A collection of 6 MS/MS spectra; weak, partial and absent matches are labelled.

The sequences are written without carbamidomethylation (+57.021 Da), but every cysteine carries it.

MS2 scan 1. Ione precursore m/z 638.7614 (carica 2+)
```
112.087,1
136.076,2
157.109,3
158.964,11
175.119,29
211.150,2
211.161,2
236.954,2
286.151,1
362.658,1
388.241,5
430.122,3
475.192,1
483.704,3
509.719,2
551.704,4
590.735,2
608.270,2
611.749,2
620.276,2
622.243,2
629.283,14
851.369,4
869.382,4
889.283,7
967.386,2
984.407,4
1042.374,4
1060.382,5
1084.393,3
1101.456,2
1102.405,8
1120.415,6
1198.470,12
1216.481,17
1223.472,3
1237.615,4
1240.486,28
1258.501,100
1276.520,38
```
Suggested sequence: YEDESGADGRR + a sodium ion in place of a proton (+21.982 Da) (site open) - low
Fragment ions: R-NH3 immonium = 112.087 | Y immonium = 136.076 | y1-H2O = 157.109 | y1 = 175.119 | y3 = 388.241 | b3 = 430.122 | y9-H2O++ = 483.704 | b10++ = 551.704 | b8 = 889.283 | y9-NH3 = 967.386 | y9 = 984.407 | b10-H2O = 1084.393 | b10 = 1102.405 | p = 1276.520

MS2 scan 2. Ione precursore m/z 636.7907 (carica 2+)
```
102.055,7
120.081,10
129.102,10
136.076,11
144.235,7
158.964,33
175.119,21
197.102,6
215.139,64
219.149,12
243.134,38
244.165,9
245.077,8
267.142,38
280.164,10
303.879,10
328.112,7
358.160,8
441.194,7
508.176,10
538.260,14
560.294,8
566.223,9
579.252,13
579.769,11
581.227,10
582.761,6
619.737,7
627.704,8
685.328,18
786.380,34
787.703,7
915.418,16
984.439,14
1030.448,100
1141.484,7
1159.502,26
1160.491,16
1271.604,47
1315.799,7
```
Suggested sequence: IEDETFS(+27.99)TFR - low; IEDETFST(+27.99)FR - low
The fragments leave the site open.
Source protein: Ammonia monooxygenase subunit B (amoB, A0A2I7UGI0)
Fragment ions (top candidate): E immonium = 102.055 | F immonium = 120.081 | y1 = 175.119 | a2 = 215.139 | b2 = 243.134 | internal ED = 245.077 | b3 = 358.160 | y4 = 538.260 | y5 = 685.328 | y6 = 786.380 | y7 = 915.418 | y8 = 1030.448 | y9-H2O = 1141.484 | y9 = 1159.502

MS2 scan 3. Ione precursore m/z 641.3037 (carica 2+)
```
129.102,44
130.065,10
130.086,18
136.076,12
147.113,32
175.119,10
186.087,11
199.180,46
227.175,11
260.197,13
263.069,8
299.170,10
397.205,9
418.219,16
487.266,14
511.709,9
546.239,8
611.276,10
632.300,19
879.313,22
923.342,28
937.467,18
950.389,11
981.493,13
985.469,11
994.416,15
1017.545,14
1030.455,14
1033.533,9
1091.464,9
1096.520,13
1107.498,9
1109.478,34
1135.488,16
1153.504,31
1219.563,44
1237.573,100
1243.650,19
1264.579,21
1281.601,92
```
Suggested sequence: no reliable match

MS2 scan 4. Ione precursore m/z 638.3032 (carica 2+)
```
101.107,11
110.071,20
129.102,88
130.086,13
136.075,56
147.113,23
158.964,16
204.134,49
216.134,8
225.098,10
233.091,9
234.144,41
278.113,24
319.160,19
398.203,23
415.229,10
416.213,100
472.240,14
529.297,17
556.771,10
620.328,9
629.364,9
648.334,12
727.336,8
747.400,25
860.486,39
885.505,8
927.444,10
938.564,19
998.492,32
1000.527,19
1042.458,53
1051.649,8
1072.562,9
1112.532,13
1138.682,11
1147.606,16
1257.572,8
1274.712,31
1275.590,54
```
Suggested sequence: YNASIGWIDSK plus a sodium ion in place of a proton (+21.982 Da), site not determined - fairly high
Source protein: Peptide/opine/nickel ABC uptake transporter, substrate-binding protein (NCAV_0776, A0A2K5AQR5)
Fragment ions: K immonium = 101.107 | y1-H2O = 129.102 | y1-NH3 = 130.086 | Y immonium = 136.075 | y1 = 147.113 | y2-H2O = 216.134 | y2 = 234.144 | b2 = 278.113 | y10++ = 556.771 | y6 = 727.336 | y8 = 927.444 | y9 = 998.492 | b9 = 1042.458 | y10 = 1112.532 | p = 1275.590

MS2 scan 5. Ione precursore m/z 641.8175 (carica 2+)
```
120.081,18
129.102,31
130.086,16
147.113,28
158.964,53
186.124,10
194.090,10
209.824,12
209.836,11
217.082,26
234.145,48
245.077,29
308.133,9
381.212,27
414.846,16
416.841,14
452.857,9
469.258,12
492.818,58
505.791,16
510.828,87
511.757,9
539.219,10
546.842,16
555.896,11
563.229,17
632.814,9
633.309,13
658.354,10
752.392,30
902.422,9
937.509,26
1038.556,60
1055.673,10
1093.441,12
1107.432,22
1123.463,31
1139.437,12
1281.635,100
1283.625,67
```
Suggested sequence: DETGKNTGVFSK - high
Monoisotopic mass: 1281.6201 Da
Mass error: +0.3 ppm
Source protein: Putative Surface associated S-layer protein (NCAV_0187, A0A2K5AP30)
Fragment ions: F immonium = 120.081 | y1-H2O = 129.102 | y1-NH3 = 130.086 | y1 = 147.113 | a2 = 217.082 | y2 = 234.145 | b2 = 245.077 | y3 = 381.212 | y9++ = 469.258 | p-H2O++ = 632.814 | p-NH3++ = 633.309 | y7 = 752.392 | b9 = 902.422 | y9 = 937.509 | y10 = 1038.556

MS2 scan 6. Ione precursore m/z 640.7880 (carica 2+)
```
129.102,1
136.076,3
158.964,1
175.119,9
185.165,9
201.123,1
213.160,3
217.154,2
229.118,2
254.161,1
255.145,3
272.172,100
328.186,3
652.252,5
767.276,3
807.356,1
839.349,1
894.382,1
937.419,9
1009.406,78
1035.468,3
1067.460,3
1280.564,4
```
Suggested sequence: not identified

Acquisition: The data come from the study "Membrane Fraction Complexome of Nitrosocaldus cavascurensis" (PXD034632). Organism: Candidatus Nitrosocaldus cavascurensis. Conditions of this sample: material: cell membrane fraction; medium: freshwater medium with 1 mM ammonium chloride and 1 mM pyruvate; setting: bioreactor batch culture at 68 °C, pH 7.0; extract: n-dodecyl-beta-D-maltoside solubilized membrane proteins, blue-native PAGE gel bands. enzyme=trypsin. Spectra from Q Exactive HF. The peak lists were processed by MaxQuant, which moves fragments of known charge to their 1+ m/z.